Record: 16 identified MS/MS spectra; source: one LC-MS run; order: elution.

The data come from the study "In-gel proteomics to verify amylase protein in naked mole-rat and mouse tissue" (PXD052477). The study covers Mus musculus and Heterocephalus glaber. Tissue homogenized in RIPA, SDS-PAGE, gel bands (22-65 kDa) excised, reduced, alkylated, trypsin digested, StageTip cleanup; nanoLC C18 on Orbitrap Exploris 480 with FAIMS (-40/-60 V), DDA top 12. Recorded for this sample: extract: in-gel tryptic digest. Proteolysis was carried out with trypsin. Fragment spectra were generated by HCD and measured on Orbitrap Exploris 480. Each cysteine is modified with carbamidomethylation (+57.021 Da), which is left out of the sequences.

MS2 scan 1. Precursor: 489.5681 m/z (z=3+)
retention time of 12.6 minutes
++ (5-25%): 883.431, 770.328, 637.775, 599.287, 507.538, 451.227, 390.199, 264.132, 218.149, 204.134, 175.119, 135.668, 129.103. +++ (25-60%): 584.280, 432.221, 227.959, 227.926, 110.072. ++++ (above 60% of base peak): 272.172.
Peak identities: 204.13 is y_2 +GK, 390.20 is y_4 +GE, 264.13 is y_5^2+ +H, 584.28 is y_6 +G, 432.22 is y_13^3+, 451.23 is y_14^3+ +G, 770.33 is b_8, 129.10 is y_1-H2O, 110.07 is immonium H
Assignment: DGPGEKDALGHGEGK
Estimated probability: 0.90

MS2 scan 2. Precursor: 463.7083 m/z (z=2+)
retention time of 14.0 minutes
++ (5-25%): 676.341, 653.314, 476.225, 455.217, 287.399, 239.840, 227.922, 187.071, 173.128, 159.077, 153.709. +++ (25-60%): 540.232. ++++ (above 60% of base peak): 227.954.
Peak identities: 540.23 is y_4, 653.31 is y_5 +L, 187.07 is b_2 +DA, 476.23 is y_4-CH4SO, 676.34 is y_6-CH4SO, 159.08 is a_2
Assignment: DASLM(ox)AM(ox)R
Estimated probability: 0.90

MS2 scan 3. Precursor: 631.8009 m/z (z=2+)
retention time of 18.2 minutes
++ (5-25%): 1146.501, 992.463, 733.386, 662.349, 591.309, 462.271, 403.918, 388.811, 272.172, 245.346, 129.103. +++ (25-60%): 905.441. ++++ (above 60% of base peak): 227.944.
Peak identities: 462.27 is y_4, 591.31 is y_5 +E, 662.35 is y_6 +A, 733.39 is y_7 +A, 905.44 is y_9 +GD, 992.46 is y_10 +S, 1146.50 is y_12-NH3, 129.10 is a_2
Assignment: VGNSGDAAELSSR
Estimated probability: 0.99

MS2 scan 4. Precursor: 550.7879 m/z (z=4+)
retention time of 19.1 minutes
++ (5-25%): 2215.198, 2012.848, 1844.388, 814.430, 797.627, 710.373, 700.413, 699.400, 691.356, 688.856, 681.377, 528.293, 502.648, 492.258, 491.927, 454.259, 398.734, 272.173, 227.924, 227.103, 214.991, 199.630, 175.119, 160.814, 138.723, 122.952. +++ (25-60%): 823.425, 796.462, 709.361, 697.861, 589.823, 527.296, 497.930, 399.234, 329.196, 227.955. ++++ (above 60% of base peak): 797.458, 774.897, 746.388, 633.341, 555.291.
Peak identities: 175.12 is y_1 +R, 589.82 is y_11^2+, 633.34 is y_12^2+ +S, 697.86 is y_13^2+ +E, 746.39 is y_14^2+ +P, 497.93 is y_14^3+, 774.90 is y_15^2+ +G, 823.43 is y_16^2+ +P, 329.20 is b_3 +RAT, 555.29 is b_5 +PE, 709.36 is b_7 +PG, 688.86 is y_13-H2O^2+, 814.43 is y_16-H2O^2+, 691.36 is b_7-H2O, 527.30 is a_5, 227.10 is int(PE)
Assignment: RATPEPGPESGSAPRGEHIVR
Estimated probability: 0.90

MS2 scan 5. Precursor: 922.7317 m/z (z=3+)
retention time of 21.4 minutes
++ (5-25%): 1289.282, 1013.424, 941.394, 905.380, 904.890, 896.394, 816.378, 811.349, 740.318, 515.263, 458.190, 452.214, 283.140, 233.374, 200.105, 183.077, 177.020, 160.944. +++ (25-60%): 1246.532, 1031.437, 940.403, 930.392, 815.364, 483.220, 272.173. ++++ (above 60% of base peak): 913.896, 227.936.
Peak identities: 272.17 is y_2 +PR, 515.26 is y_4 +NE, 815.36 is y_7 +GNE, 930.39 is y_8 +D, 1031.44 is y_9 +T, 1246.53 is y_11 +SQ, 913.90 is y_17^2+, 200.11 is b_2 +AQ, 458.19 is b_4 +EE, 740.32 is b_7 +PGQ, 811.35 is b_8 +A, 940.40 is b_9 +E, 1013.42 is y_9-H2O, 904.89 is y_17-H2O^2+, 905.38 is y_17-NH3^2+, 183.08 is b_2-NH3, 283.14 is int(PGQ), 452.21 is int(PPAAD), 483.22 is int(PGQAE)
Assignment: AQEEPGQAEPPAADESQTDGNENEPR
Estimated probability: 0.90

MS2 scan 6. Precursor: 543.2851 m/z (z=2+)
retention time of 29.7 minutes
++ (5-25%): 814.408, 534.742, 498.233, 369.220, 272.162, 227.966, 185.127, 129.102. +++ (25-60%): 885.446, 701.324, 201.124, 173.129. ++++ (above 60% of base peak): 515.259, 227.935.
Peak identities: 515.26 is y_4, 701.32 is y_6 +AD, 814.41 is y_7 +L, 885.45 is y_8 +A, 201.12 is b_2 +SL, 272.16 is b_3 +A, 498.23 is y_4-NH3, 173.13 is a_2, 185.13 is int(LA)
Assignment: SLALADPENR
Estimated probability: 0.90

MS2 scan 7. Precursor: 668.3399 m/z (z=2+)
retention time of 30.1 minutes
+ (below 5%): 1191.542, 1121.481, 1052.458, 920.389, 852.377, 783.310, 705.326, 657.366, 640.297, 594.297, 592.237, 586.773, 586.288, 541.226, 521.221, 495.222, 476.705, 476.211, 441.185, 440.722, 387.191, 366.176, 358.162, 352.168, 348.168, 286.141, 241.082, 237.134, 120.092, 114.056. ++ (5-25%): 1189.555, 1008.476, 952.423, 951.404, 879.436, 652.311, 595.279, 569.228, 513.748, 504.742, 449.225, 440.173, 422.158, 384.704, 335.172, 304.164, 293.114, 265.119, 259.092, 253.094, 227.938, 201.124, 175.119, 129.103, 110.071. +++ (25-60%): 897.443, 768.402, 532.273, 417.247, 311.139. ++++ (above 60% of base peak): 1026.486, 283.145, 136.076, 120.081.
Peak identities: 175.12 is y_1 +R, 304.16 is y_2 +E, 417.25 is y_3 +L, 532.27 is y_4 +D, 335.17 is y_5^2+ +H, 768.40 is y_6 +V, 384.70 is y_6^2+, 897.44 is y_7 +E, 449.23 is y_7^2+, 311.14 is b_2 +FY, 652.31 is y_5-NH3, 879.44 is y_7-H2O, 586.29 is y_9-NH3^2+, 283.15 is a_2, 237.13 is int(VH), 253.09 is int(HD), 348.17 is int(EVH-H2O), 358.16 is int(DLE), 366.18 is int(EVH), 495.22 is int(HDLE), 110.07 is immonium H, 120.08 is immonium F, 136.08 is immonium Y
Assignment: FYKEVHDLER
Estimated probability: 0.99

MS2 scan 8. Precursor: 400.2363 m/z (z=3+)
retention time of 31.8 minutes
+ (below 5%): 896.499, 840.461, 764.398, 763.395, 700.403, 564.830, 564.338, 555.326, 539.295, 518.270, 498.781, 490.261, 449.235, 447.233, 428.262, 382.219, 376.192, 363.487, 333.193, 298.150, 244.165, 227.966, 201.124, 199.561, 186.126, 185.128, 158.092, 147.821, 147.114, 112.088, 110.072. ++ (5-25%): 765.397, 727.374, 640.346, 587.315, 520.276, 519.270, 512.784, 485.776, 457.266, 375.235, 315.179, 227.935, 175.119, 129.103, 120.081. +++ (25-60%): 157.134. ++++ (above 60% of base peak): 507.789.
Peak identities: 175.12 is y_1 +R, 375.24 is y_3 +SL, 490.26 is y_4 +D, 587.32 is y_5 +P, 700.40 is y_6 +I, 457.27 is y_8^2+ +GR, 507.79 is y_9^2+ +T, 564.34 is y_10^2+ +I, 185.13 is b_2 +AI, 512.78 is b_10^2+, 158.09 is y_1-NH3, 896.50 is y_8-NH3, 498.78 is y_9-H2O^2+, 555.33 is y_10-H2O^2+, 157.13 is a_2, 201.12 is int(SL), 315.18 is int(TGR), 428.26 is int(ITGR), 112.09 is immonium R-NH3
Assignment: AITGRIPDSLR
Estimated probability: 0.99

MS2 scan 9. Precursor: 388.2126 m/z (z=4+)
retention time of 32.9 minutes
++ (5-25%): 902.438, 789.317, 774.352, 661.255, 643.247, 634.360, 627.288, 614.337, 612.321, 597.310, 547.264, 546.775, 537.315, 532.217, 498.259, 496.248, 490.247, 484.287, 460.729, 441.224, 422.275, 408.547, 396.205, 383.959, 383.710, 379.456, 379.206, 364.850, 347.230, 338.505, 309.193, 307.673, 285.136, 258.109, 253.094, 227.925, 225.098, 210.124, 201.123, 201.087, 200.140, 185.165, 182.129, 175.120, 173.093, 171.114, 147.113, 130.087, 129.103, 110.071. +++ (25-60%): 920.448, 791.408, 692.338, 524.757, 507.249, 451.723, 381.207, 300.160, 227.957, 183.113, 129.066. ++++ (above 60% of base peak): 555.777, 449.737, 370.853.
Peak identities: 175.12 is y_1 +R, 130.09 is y_3^3+ +RG, 614.34 is y_5 +PE, 307.67 is y_5^2+, 381.21 is y_6^2+ +F, 449.74 is y_7^2+ +H, 300.16 is y_7^3+, 507.25 is y_8^2+ +D, 338.51 is y_8^3+, 555.78 is y_9^2+ +P, 370.85 is y_9^3+, 612.32 is y_10^2+ +L, 408.55 is y_10^3+, 597.31 is y_5-NH3, 441.22 is y_7-NH3^2+, 546.78 is y_9-H2O^2+, 547.26 is y_9-NH3^2+, 210.12 is b_2-H2O, 309.19 is b_3-H2O, 422.28 is b_4-H2O, 634.36 is b_6-H2O, 200.14 is a_2, 383.71 is precursor-H2O^4+, 383.96 is precursor-NH3^4+, 225.10 is int(DH-CO), 253.09 is int(DH), 285.14 is int(HF), 110.07 is immonium H
Assignment: QVVLPDHFPERGR
Estimated probability: 0.99

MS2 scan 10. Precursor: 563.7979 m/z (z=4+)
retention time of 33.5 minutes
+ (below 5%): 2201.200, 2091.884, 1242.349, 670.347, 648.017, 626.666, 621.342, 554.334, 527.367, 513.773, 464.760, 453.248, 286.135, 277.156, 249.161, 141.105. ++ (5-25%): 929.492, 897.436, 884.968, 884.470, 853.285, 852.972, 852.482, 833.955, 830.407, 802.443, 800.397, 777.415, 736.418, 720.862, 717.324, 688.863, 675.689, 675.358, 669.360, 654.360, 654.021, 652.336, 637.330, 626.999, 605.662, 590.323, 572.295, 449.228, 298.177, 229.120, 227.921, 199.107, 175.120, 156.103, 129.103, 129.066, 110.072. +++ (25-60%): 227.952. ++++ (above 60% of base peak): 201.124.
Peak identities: 175.12 is y_1 +R, 572.30 is y_4 +LM(ox)H, 800.40 is y_6 +DI, 464.76 is y_7^2+ +K, 652.34 is y_10^2+ +SCK, 720.86 is y_11^2+ +H, 777.42 is y_12^2+ +L, 833.96 is y_13^2+ +L, 884.47 is y_14^2+ +T, 675.36 is y_17^3+ +GAQ, 229.12 is b_2 +DI, 286.14 is b_3 +G, 688.86 is y_11-CH4SO^2+, 201.12 is a_2, 129.07 is int(GA), 110.07 is immonium H, 675.69 is y_17^3+ 13C, 884.97 is y_14^2+ 13C
Assignment: DIGAQTLLHSCKKDILM(ox)HR
Estimated probability: 0.99

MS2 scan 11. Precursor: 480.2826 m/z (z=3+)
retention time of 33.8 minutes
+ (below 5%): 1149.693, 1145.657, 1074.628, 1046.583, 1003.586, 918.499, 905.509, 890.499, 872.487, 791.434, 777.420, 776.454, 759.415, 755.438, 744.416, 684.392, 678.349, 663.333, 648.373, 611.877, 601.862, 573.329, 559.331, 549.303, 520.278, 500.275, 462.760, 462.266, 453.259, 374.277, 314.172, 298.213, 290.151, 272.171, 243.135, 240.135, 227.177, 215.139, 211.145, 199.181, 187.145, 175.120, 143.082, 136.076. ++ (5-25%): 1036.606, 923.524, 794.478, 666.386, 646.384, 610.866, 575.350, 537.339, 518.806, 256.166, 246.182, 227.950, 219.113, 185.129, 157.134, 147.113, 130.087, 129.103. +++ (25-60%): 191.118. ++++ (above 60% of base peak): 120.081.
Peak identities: 147.11 is y_1 +K, 246.18 is y_2 +V, 374.28 is y_3 +K, 537.34 is y_4 +Y, 666.39 is y_5 +E, 794.48 is y_6 +K, 923.52 is y_7 +E, 462.27 is y_7^2+, 1036.61 is y_8 +L, 518.81 is y_8^2+, 1149.69 is y_9 +L, 575.35 is y_9^2+, 610.87 is y_10^2+ +A, 646.38 is y_11^2+ +A, 219.11 is b_2 +FA, 290.15 is b_3 +A, 129.10 is y_1-H2O, 130.09 is y_1-NH3, 648.37 is y_5-H2O, 905.51 is y_7-H2O, 453.26 is y_7-H2O^2+, 601.86 is y_10-H2O^2+, 755.44 is b_7-H2O, 191.12 is a_2, 143.08 is int(AA), 157.13 is int(AL-CO), 185.13 is int(AL), 199.18 is int(LL-CO), 215.14 is int(LE-CO), 227.18 is int(LL), 243.14 is int(LE), 256.17 is int(AAL), 298.21 is int(ALL), 500.28 is int(LEKE), 520.28 is int(EYKV), 549.30 is int(KEYK), 120.08 is immonium F, 136.08 is immonium Y
Assignment: FAALLEKEYKVK
Estimated probability: 0.99

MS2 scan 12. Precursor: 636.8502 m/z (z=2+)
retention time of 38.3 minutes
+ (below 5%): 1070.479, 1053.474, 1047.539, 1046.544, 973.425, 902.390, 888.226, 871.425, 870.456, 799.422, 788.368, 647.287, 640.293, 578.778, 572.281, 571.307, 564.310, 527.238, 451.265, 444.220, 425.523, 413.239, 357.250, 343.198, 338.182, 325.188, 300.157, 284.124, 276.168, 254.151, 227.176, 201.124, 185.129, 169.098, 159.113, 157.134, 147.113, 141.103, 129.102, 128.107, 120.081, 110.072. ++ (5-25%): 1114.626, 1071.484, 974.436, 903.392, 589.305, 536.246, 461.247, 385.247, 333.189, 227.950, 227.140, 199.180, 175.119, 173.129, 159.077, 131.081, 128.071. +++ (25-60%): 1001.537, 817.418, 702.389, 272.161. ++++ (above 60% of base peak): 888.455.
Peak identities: 175.12 is y_1 +R, 276.17 is y_2 +T, 333.19 is y_3 +G, 461.25 is y_4 +Q, 589.31 is y_5 +Q, 702.39 is y_6 +I, 817.42 is y_7 +D, 888.46 is y_8 +A, 1001.54 is y_9 +L, 1114.63 is y_10 +L, 159.08 is b_2 +SA, 272.16 is b_3 +L, 385.25 is b_4 +L, 571.31 is b_6 +AD, 444.22 is y_4-NH3, 572.28 is y_5-NH3, 871.43 is y_8-NH3, 254.15 is b_3-H2O, 131.08 is a_2, 357.25 is a_4, 157.13 is int(AL-CO), 185.13 is int(AL), 199.18 is int(LL-CO), 227.18 is int(LL), 300.16 is int(LAD), 413.24 is int(LLAD)
Assignment: SALLADIQQGTR
Estimated probability: 0.99

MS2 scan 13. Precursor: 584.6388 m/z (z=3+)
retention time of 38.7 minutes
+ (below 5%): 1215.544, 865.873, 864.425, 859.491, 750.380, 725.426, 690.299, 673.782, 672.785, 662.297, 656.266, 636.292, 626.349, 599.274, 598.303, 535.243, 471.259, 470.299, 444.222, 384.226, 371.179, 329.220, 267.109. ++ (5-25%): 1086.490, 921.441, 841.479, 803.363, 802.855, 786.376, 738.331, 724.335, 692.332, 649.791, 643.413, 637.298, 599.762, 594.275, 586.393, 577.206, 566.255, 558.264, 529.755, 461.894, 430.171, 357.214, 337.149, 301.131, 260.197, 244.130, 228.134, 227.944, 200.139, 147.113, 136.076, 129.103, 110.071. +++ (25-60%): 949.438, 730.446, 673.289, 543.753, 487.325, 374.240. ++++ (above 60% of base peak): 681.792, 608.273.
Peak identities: 147.11 is y_1 +K, 566.26 is y_5, 637.30 is y_6 +A, 750.38 is y_7 +L, 864.43 is y_8 +N, 626.35 is b_6, 725.43 is b_7 +V, 129.10 is y_1-H2O, 200.14 is y_2-H2O, 136.08 is immonium Y
Assignment: KLTPGEVYNLATCSAK
Estimated probability: 0.90
Further peaks fit a co-eluting peptide: TREGNDLYHEM(ox)IESGVINLK, charge 4, m/z 584.29; its peaks: 260.20 is y_2, 374.24 is y_3, 444.22 is b_4, 487.33 is y_4, 558.26 is b_5, 586.39 is y_5, 643.41 is y_6, 673.29 is b_6, 730.45 is y_7, 786.38 is b_7, 859.49 is y_8, 949.44 is b_8, 1086.49 is b_9, 1215.54 is b_10

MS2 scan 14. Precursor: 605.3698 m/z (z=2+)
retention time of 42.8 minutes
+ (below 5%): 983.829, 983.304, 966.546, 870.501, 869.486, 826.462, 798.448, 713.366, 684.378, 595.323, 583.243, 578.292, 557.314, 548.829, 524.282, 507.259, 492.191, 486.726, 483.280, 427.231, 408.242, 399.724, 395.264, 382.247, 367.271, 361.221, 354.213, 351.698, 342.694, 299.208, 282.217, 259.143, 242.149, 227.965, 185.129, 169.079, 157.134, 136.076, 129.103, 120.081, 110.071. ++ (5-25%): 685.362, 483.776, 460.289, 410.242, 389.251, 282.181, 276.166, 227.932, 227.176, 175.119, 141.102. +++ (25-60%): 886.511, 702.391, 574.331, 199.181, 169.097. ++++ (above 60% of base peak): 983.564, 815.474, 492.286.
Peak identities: 175.12 is y_1 +R, 276.17 is y_2 +T, 389.25 is y_3 +I, 460.29 is y_4 +A, 574.33 is y_5 +N, 702.39 is y_6 +Q, 351.70 is y_6^2+, 815.47 is y_7 +L, 408.24 is y_7^2+, 886.51 is y_8 +A, 983.56 is y_9 +P, 492.29 is y_9^2+, 548.83 is y_10^2+ +L, 227.18 is b_2 +LL, 395.26 is b_4 +PA, 259.14 is y_2-NH3, 684.38 is y_6-H2O, 685.36 is y_6-NH3, 342.69 is y_6-H2O^2+, 798.45 is y_7-NH3, 399.72 is y_7-NH3^2+, 869.49 is y_8-NH3, 966.55 is y_9-NH3, 483.28 is y_9-H2O^2+, 483.78 is y_9-NH3^2+, 199.18 is a_2, 367.27 is a_4, 141.10 is int(PA-CO), 157.13 is int(AL-CO), 169.10 is int(PA), 185.13 is int(AL), 242.15 is int(LQ), 282.18 is int(LPA), 410.24 is int(PALQ), 427.23 is int(ALQN), 524.28 is int(PALQN), 595.32 is int(PALQNA)
Assignment: LLPALQNAITR
Estimated probability: 0.99

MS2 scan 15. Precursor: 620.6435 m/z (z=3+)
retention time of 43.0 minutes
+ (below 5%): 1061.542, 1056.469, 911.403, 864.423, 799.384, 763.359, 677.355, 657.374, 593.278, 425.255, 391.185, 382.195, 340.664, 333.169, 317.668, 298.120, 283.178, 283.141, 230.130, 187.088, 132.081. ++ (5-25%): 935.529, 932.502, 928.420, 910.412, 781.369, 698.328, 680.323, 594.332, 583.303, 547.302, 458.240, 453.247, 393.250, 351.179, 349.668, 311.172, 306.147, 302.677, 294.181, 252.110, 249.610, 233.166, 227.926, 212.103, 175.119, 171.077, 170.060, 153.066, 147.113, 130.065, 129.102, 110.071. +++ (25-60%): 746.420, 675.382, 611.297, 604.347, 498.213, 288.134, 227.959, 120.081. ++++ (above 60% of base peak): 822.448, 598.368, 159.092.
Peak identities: 147.11 is y_1 +K, 294.18 is y_2 +F, 393.25 is y_3 +V, 604.35 is y_5 +PN, 302.68 is y_5^2+, 675.38 is y_6 +A, 746.42 is y_7 +A, 932.50 is y_8 +W, 1061.54 is y_9 +E, 252.11 is b_2 +HN, 351.18 is b_3 +V, 498.21 is b_4 +M(ox), 249.61 is b_4^2+, 611.30 is b_5 +I, 698.33 is b_6 +S, 349.67 is b_6^2+, 799.38 is b_7 +T, 928.42 is b_8 +E, 593.28 is b_10^2+ +WA, 129.10 is y_1-H2O, 458.24 is y_8-NH3^2+, 333.17 is b_3-H2O, 547.30 is b_5-CH4SO, 680.32 is b_6-H2O, 340.66 is b_6-H2O^2+, 781.37 is b_7-H2O, 391.19 is b_7-H2O^2+, 864.42 is b_8-CH4SO, 910.41 is b_8-H2O, 911.40 is b_8-NH3, 583.30 is a_5, 212.10 is int(PN), 283.14 is int(APN), 311.17 is int(PNV), 110.07 is immonium H, 120.08 is immonium F, 159.09 is immonium W
Assignment: HNVM(ox)ISTEWAAPNVFK
Estimated probability: 0.99

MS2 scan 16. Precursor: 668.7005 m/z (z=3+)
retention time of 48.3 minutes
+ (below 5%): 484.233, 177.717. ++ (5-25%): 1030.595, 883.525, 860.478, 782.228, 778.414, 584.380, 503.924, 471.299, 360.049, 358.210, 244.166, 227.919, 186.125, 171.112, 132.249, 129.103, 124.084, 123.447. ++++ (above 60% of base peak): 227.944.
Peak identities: 244.17 is y_2 +PK, 358.21 is y_3 +N, 471.30 is y_4 +I, 584.38 is y_5 +L, 883.53 is y_8 +DAL, 1030.60 is y_9 +F, 860.48 is y_15^2+, 171.11 is b_2 +IG, 129.10 is y_1-H2O, 778.41 is y_14-NH3^2+
Assignment: IGNFEVGKEFDALLINPK
Estimated probability: 0.90